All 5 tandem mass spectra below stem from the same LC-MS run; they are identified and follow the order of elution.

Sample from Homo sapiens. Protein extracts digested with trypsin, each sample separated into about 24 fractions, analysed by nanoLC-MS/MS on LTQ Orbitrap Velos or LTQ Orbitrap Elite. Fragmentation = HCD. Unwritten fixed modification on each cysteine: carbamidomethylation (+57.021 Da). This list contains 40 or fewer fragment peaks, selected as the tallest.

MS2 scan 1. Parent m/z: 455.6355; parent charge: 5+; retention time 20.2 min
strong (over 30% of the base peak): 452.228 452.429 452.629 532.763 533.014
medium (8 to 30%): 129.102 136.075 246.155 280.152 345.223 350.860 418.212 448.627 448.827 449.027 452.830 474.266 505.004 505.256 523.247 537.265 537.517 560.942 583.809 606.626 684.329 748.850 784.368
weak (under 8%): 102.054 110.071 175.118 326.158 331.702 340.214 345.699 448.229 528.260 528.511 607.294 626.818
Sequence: KEAKHIAEDSDRKYEEVAR
Conf.: almost certain
From protein: Tropomyosin beta chain (TPM2, P07951)
Peak labels: 102.054 immonium E; 110.071 immonium H; 136.075 immonium Y; 175.118 y1; 246.155 y2; 345.223 y3; 345.699 b6-NH3 2+; 350.860 y8 3+; 418.212 y10 3+; 452.228 prec-NH3 5+; 452.429 prec-NH3 5+ iso1; 452.629 prec-NH3 5+ iso2; 452.830 prec-NH3 5+ iso3; 474.266 y4; 523.247 y13 3+; 560.942 y14 3+; 606.626 y15 3+; 626.818 y10 2+; 684.329 y11 2+; 748.850 y12 2+; 784.368 y13 2+

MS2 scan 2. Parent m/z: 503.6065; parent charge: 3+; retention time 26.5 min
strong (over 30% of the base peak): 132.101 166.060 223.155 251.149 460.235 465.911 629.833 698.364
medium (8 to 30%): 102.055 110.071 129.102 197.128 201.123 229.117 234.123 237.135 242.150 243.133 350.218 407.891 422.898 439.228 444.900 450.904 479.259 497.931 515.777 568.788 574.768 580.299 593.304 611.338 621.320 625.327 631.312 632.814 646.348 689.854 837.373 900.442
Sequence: LHVENEDKKGVQL
Conf.: almost certain
From protein: Coatomer subunit delta (ARCN1, P48444)
Peak labels: 102.055 immonium E; 110.071 immonium H; 132.101 y1; 201.123 internal VE-CO; 223.155 a2; 229.117 internal VE; 237.135 internal HV; 242.150 y2-H2O; 243.133 y2-NH3; 251.149 b2; 350.218 b3; 465.911 y12 3+; 479.259 b4; 497.931 prec-NH3 3+; 515.777 y9 2+; 580.299 y10 2+; 593.304 b5; 621.320 y11-NH3 2+; 625.327 b11 2+; 629.833 y11 2+; 689.854 y12-NH3 2+; 698.364 y12 2+; 837.373 b7

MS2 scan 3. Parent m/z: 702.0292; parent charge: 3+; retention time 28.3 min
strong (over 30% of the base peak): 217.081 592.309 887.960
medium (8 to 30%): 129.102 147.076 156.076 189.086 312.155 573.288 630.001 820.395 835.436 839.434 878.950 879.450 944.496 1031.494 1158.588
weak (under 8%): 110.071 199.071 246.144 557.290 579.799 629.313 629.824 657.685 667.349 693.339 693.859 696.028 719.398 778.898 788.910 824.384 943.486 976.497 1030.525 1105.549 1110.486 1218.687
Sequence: N[+0.9840]TLPTKETIEQEKRSEIS
Conf.: almost certain
From protein: Thymosin beta-10 (TMSB10, P63313)
Peak labels: 189.086 a2; 199.071 b2-H2O; 217.081 b2; 312.155 b3-H2O; 557.290 internal PTKET; 573.288 y5-H2O; 592.309 y15 3+; 630.001 y16 3+; 693.339 b12 2+; 696.028 prec-H2O 3+; 719.398 y6; 788.910 y13 2+; 835.436 b14 2+; 839.434 y14 2+; 878.950 b15 2+; 879.450 y15-NH3 2+; 887.960 y15 2+; 943.486 b16 2+; 944.496 y16 2+; 976.497 y8; 1105.549 y9

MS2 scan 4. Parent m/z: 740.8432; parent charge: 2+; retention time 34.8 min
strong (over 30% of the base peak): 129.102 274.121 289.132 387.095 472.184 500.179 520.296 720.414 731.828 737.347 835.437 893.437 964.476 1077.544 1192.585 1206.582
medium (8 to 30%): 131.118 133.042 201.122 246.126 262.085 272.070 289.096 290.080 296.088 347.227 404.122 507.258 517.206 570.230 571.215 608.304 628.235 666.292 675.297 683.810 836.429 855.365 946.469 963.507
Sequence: QCDLAGVETCKSL
Conf.: almost certain
From protein: Leucine carboxyl methyltransferase 1 (LCMT1, Q9UIC8)
Peak labels: 133.042 immonium C(cam); 201.122 y2-H2O; 262.085 internal TC; 272.070 b2-NH3; 289.096 b2; 289.132 internal CK; 347.227 y3; 387.095 b3-NH3; 404.122 b3; 500.179 b4-NH3; 507.258 y4; 517.206 b4; 570.230 b5-H2O; 571.215 b5-NH3; 608.304 y5; 628.235 b6-NH3; 666.292 b12-H2O 2+; 675.297 b12 2+; 731.828 prec-H2O 2+; 737.347 y6; 855.365 b8-H2O; 893.437 y8; 946.469 y9-H2O; 964.476 y9; 1192.585 y11

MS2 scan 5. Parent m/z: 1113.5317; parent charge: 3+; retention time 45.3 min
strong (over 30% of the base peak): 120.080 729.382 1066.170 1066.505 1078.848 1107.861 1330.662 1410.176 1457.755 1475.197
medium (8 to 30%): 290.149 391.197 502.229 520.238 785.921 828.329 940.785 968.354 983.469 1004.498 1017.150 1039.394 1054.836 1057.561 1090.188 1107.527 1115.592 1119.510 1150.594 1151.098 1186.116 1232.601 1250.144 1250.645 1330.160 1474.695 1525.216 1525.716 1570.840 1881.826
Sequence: AAFTECCQAADKAACLLPKLDELRDEGKAS
Conf.: highly likely
From protein: Albumin (ALB, P02768)
Peak labels: 120.080 immonium F; 290.149 b3; 391.197 b4; 502.229 b5-H2O; 520.238 b5; 729.382 y13 2+; 785.921 y14 2+; 828.329 b15 2+; 968.354 b8; 1004.498 y9; 1017.150 y27 3+; 1039.394 b9; 1057.561 y19 2+; 1066.170 y28 3+; 1066.505 y28 3+ iso1; 1107.527 prec-H2O 3+; 1107.861 prec-NH3 3+; 1150.594 y21 2+; 1151.098 y21 2+ iso1; 1186.116 y22 2+; 1232.601 y11; 1250.144 y23 2+; 1250.645 y23 2+ iso1; 1330.160 y24 2+; 1330.662 y24 2+ iso1; 1410.176 y25 2+; 1457.755 y13; 1474.695 y26 2+; 1475.197 y26 2+ iso1; 1525.216 y27 2+; 1525.716 y27 2+ iso1; 1570.840 y14; 1881.826 b17